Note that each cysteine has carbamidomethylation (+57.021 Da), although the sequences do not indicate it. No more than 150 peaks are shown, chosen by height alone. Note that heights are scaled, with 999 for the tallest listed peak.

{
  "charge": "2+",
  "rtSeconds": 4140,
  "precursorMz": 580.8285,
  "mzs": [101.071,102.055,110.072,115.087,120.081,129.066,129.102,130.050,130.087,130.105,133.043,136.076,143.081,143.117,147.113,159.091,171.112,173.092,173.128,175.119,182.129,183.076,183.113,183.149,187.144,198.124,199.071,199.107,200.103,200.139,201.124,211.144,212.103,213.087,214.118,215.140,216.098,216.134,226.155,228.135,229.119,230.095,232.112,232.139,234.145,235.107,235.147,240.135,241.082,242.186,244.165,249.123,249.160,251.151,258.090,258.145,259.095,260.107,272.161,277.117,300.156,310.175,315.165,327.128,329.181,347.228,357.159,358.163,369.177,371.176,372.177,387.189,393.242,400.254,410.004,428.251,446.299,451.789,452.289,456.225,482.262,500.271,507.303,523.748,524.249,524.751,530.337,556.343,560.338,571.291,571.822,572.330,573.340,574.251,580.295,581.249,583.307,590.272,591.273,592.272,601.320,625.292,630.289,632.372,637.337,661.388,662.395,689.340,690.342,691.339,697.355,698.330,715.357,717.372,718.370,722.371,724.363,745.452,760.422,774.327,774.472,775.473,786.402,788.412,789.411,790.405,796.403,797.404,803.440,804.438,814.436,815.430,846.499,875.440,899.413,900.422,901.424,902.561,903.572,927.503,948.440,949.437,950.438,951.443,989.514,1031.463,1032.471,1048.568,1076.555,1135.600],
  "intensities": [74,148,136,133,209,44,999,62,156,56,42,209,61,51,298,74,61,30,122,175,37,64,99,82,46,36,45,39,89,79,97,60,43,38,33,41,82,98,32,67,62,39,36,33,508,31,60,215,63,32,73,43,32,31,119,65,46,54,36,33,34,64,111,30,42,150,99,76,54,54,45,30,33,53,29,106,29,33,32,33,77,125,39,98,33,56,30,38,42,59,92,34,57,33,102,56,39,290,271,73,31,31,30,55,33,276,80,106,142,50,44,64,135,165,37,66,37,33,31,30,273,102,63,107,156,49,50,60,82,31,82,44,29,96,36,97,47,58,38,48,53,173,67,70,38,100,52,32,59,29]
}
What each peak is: 147.11: y1 +K, 234.15: y2 +S, 347.23: y3 +I, 446.30: y4 +V, 560.34: y5 +N, 661.39: y6 +T, 774.47: y7 +L, 902.56: y8 +K, 451.79: y8(2+), 130.05: b1 +[Acetyl]-S, 387.19: b3 +EK, 500.27: b4 +L, 601.32: b5 +T, 715.36: b6 +N, 814.44: b7 +V, 927.50: b8 +I, 129.10: y1-H2O, 130.09: y1-NH3, 216.13: y2-H2O, 272.16: y5-NH3(2+), 507.30: y9-H2O(2+), 241.08: b2-H2O, 369.18: b3-H2O, 482.26: b4-H2O, 583.31: b5-H2O, 697.36: b6-H2O, 698.33: b6-NH3, 797.40: b7-NH3, 102.06: a1, 571.82: precursor-H2O(2+), 315.17: int. TNV, 329.18: int. LTN, 428.25: int. LTNV, 130.11: y1-H2O isotope, 235.15: y2 isotope, 452.29: y8(2+) isotope, 662.40: y6 isotope, 775.47: y7 isotope, 903.57: y8 isotope
Candidates: {"[Acetyl]-SEKLTNVISK": "very strong"}
Modifications: acetylation on the N-terminus
Monoisotopic mass: 1159.6449 Da
Cleavages seen: 9 of 9
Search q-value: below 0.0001
Protein: Dolichyl-diphosphooligosaccharide--protein glycosyltransferase subunit DAD1 (DPMN_070526, A0A9D3Z643)
Location: 2-11
Precursor neutral mass: 1159.642 Da
Looks chimeric with: LPCVVPSACR/2 at m/z 579.79, with 175.12: y1, 211.14: b2, 371.18: b3, 590.27: y5, 689.34: y6, 788.41: y7, 948.44: y8

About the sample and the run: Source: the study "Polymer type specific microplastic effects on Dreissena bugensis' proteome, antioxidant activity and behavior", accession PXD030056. The sample analysed here came from Dreissena rostriformis bugensis. Recorded for this sample: material: digestive gland. Proteolysis: trypsin. Instrument used: Q Exactive HF-X.